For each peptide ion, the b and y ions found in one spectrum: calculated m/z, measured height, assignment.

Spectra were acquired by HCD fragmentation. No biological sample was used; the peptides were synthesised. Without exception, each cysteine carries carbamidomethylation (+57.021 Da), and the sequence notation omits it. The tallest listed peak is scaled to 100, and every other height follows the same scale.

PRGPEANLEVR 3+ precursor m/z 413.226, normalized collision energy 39
(127.58, 5.6) [b2^2]
(156.09, 8.3) [b3^2]
(175.12, 55.0) [y1]
(204.62, 2.4) [b4^2]
(254.16, 28.3) [b2]
(258.66, 1.0) [y4^2]
(269.14, 17.8) [b5^2]
(274.19, 100.0) [y2]
(304.66, 8.7) [b6^2]
(311.18, 33.5) [b3]
(361.68, 1.6) [b7^2]
(403.23, 53.7) [y3]
(408.24, 3.3) [b4]
(418.22, 0.8) [b8^2]
(516.31, 30.8) [y4]
(537.28, 54.7) [b5]
(570.81, 0.5) [y10^2]
(608.32, 21.3) [b6]
(630.36, 17.0) [y5]
(701.39, 6.6) [y6]
(722.36, 20.5) [b7]
(830.44, 1.0) [y7]

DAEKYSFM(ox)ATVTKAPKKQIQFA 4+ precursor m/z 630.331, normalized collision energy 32
(187.07, 91.6) [b2]
(237.12, 83.3) [y2]
(316.11, 21.3) [b3]
(365.18, 9.5) [y3]
(421.19, 9.7) [b7^2]
(444.21, 10.2) [b4]
(480.29, 9.3) [y8^2]
(487.29, 15.2) [y13^3]
(494.71, 19.9) [b8^2]
(515.81, 8.7) [y9^2]
(559.98, 12.5) [y15^3]
(579.85, 9.0) [y10^2]
(607.27, 18.2) [b5]
(609.01, 6.3) [y16^3]
(679.91, 51.6) [y12^2]
(694.30, 50.1) [b6]
(730.44, 58.9) [y13^2]
(734.42, 19.2) [y6]
(735.07, 10.9) [y19^3]
(761.40, 15.0) [b20^3]
(765.95, 100.0) [y14^2]
(839.47, 22.9) [y15^2]
(841.37, 63.3) [b7]
(959.57, 32.6) [y8]
(1030.60, 14.5) [y9]
(1038.05, 15.0) [y18^2]

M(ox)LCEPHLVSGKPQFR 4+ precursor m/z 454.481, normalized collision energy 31
(175.12, 7.0) [y1]
(261.13, 6.1) [b2]
(274.15, 46.1) [y4^2]
(322.19, 9.2) [y2]
(338.20, 4.7) [y5^2]
(366.71, 1.6) [y6^2]
(390.22, 9.4) [y10^3]
(410.23, 33.4) [y7^2]
(421.16, 4.5) [b3]
(422.58, 47.7) [y11^3]
(450.25, 15.6) [y3]
(459.76, 38.5) [y8^2]
(516.30, 31.5) [y9^2]
(518.93, 12.0) [y13^3]
(547.30, 100.0) [y4]
(584.83, 14.6) [y10^2]
(633.36, 36.1) [y11^2]
(647.25, 7.6) [b5]
(675.39, 2.1) [y5]
(697.88, 1.5) [y12^2]
(732.42, 9.1) [y6]
(777.90, 6.1) [y13^2]
(819.45, 28.0) [y7]
(918.52, 12.5) [y8]
(1031.60, 6.7) [y9]

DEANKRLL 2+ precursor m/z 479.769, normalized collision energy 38
(132.10, 33.6) [y1]
(245.08, 89.8) [b2]
(245.19, 8.1) [y2]
(316.11, 11.4) [b3]
(322.22, 20.5) [y5^2]
(357.68, 9.2) [b6^2]
(357.73, 30.3) [y6^2]
(401.29, 32.1) [y3]
(414.22, 4.6) [b7^2]
(422.26, 14.0) [y7^2]
(529.38, 45.2) [y4]
(643.42, 71.4) [y5]
(714.46, 100.0) [y6]

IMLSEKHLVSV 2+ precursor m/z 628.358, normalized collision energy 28
(118.09, 4.1) [y1]
(205.12, 50.5) [y2]
(245.13, 100.0) [b2]
(304.19, 8.6) [y3]
(358.22, 8.4) [b3]
(420.23, 17.1) [b7^2]
(476.77, 40.2) [b8^2]
(506.30, 36.4) [y9^2]
(526.30, 46.9) [b9^2]
(554.33, 17.6) [y5]
(569.82, 26.7) [b10^2]
(571.82, 32.5) [y10^2]
(682.42, 10.6) [y6]
(811.47, 12.5) [y7]
(839.44, 11.0) [b7]
(898.50, 52.4) [y8]
(952.53, 30.5) [b8]
(1011.58, 81.6) [y9]
(1051.60, 28.3) [b9]
(1142.62, 16.8) [y10]

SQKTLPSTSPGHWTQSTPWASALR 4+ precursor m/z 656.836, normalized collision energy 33
(175.12, 12.7) [y1]
(216.10, 17.4) [b2]
(259.16, 1.3) [y5^2]
(288.20, 2.9) [y2]
(328.19, 1.4) [b6^2]
(344.19, 6.2) [b3]
(359.24, 5.6) [y3]
(400.72, 52.5) [y7^2]
(445.24, 11.8) [b4]
(446.27, 29.8) [y4]
(465.75, 1.5) [b9^2]
(517.31, 72.0) [y5]
(546.27, 1.3) [b15^3]
(558.32, 19.1) [b5]
(611.31, 3.7) [b12^2]
(628.31, 3.0) [y17^3]
(702.36, 1.9) [y12^2]
(703.39, 43.1) [y6]
(742.41, 4.8) [b7]
(754.88, 4.8) [b14^2]
(799.40, 3.6) [y14^2]
(800.44, 100.0) [y7]
(817.41, 2.8) [b23^3]
(818.91, 6.9) [b15^2]
(843.46, 3.4) [b8]
(847.92, 4.6) [y15^2]
(862.42, 4.0) [b16^2]
(891.44, 4.0) [y16^2]
(901.49, 2.6) [y8]
(912.95, 2.7) [b17^2]
(930.49, 3.4) [b9]
(985.48, 1.7) [y18^2]
(988.52, 3.9) [y9]
(1116.58, 1.7) [y10]
(1217.63, 2.3) [y11]
(1221.62, 2.0) [b12]

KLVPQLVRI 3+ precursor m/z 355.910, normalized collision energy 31
(132.10, 4.4) [y1]
(242.19, 6.1) [b2]
(288.20, 11.1) [y2]
(341.25, 70.1) [b3]
(387.27, 100.0) [y3]
(438.31, 6.3) [b4]
(500.36, 58.4) [y4]
(566.37, 7.6) [b5]
(628.41, 9.0) [y5]

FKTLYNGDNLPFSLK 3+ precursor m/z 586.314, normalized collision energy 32
(147.11, 9.2) [y1]
(260.20, 4.7) [y2]
(276.17, 8.2) [b2]
(296.18, 16.4) [y5^2]
(347.23, 16.6) [y3]
(377.22, 2.3) [b3]
(490.30, 2.3) [b4]
(494.30, 15.3) [y4]
(527.25, 1.6) [b9^2]
(583.80, 2.0) [b10^2]
(591.35, 100.0) [y5]
(653.37, 6.2) [b5]
(704.43, 7.2) [y6]
(818.48, 10.1) [y7]
(933.50, 1.8) [y8]
(939.46, 6.6) [b8]
(990.53, 7.0) [y9]
(1053.50, 14.8) [b9]
(1166.58, 1.3) [b10]